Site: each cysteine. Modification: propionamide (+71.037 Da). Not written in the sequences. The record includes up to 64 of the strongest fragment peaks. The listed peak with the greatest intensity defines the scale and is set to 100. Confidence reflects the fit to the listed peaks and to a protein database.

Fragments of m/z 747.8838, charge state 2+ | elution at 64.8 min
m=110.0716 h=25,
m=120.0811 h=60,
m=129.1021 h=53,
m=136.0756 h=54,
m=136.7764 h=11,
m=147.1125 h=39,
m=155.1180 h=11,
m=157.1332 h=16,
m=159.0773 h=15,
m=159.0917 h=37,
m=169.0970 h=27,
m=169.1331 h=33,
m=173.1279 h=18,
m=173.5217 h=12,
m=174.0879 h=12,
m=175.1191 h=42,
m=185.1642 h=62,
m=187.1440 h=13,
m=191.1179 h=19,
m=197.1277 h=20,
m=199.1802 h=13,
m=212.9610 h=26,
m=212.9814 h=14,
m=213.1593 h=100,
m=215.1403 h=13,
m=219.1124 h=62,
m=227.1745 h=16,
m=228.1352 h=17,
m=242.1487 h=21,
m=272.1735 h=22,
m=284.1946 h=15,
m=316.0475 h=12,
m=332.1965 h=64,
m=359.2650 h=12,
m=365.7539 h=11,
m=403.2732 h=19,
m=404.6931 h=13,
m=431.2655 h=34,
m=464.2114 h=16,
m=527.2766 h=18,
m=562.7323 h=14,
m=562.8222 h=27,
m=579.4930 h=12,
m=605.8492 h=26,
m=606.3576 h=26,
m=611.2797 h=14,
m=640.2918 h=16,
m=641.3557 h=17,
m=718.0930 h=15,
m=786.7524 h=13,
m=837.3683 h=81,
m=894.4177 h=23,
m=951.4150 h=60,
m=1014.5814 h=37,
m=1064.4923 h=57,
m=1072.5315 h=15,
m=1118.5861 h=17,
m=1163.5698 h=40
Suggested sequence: AFIVLNPEFSSRD (prob. 99%)
Bond coverage: 8 of 12 | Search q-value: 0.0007 | From protein: Acyl-coenzyme A synthetase ACSM1, mitochondrial (ACSM1, Q9BEA2) | Protein positions: 513-525 | Species: Bos taurus | Observed mass: 1493.753 Da
Fragment ions: 464.2114 -> y4; 611.2797 -> y5; 837.3683 -> y7; 951.4150 -> y8; 1064.4923 -> y9; 1163.5698 -> y10; 219.1124 -> b2; 332.1965 -> b3; 431.2655 -> b4; 1118.5861 -> b10; 191.1179 -> a2; 403.2732 -> a4; 120.0811 -> imm(F)

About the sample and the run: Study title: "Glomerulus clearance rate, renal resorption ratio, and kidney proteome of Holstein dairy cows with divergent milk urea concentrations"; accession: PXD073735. The origin of the sample is Bos taurus. Conditions of this sample: strain: German Holstein; material: kidney cortex and medulla; medium: total mixed ration, 15% crude protein. Digest: trypsin. Spectra from Q Exactive HF.